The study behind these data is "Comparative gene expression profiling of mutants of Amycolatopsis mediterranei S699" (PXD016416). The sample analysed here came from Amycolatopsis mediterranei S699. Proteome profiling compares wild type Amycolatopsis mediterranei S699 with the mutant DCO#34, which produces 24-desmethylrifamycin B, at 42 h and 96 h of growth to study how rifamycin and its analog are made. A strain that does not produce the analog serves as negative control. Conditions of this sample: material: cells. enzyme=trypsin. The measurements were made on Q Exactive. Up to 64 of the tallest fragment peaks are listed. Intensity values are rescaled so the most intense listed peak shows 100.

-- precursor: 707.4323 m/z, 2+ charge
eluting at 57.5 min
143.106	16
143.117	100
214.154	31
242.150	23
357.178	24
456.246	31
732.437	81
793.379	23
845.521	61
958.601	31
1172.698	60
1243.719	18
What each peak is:
m/z 143.117: a1
m/z 732.437: y6
m/z 845.521: y7
m/z 1172.698: y10
m/z 958.601: y8
m/z 456.246: b4
m/z 214.154: a2
m/z 357.178: b3
m/z 242.150: b2
m/z 1243.719: y11
Peptide: (+57.02)-IADVLLPFLVTR
Certainty: 75%
Could also be: none